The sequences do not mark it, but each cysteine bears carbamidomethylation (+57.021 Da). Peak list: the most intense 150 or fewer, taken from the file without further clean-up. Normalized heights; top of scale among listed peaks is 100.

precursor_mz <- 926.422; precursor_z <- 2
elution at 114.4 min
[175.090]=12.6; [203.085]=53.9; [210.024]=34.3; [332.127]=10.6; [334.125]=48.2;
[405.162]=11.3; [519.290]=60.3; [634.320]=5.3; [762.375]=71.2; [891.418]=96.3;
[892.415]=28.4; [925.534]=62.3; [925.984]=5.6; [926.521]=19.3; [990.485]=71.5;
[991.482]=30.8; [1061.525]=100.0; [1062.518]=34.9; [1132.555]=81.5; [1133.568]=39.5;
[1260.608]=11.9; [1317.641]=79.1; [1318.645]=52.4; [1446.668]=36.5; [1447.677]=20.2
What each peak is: y_5 (519.290); y_6 (634.320); y_8 (762.375); y_9 (891.418); y_10 (990.485); y_11 (1061.525); y_12 (1132.555); y_13 (1260.608); y_14 (1317.641); y_15 (1446.668); b_2 (203.085); b_3 (334.125); b_4 (405.162); a_2 (175.090); internal MAE (332.127); y_9 isotope (892.415); y_10 isotope (991.482); y_12 isotope (1133.568); y_14 isotope (1318.645); y_15 isotope (1447.677)
ID: AMMAEGQAAVEGADGSSLR picked at isotope +1 [very likely, 90%]
Modifications: none
Elemental formula: C73H123N23O29S2
Theoretical neutral mass: 1849.8298 Da
Explained intensity: 85%
Observed mass: 1850.829 Da (M+1 peak)
Order taken from the database: A1-M2, G12-A13, G15-R19

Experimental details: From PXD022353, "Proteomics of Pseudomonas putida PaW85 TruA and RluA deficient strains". Source species: Pseudomonas putida KT2440. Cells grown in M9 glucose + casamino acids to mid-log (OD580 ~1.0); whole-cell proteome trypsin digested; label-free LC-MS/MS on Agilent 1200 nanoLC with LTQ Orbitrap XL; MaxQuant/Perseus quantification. Digested with trypsin. Spectra were acquired on LTQ Orbitrap XL.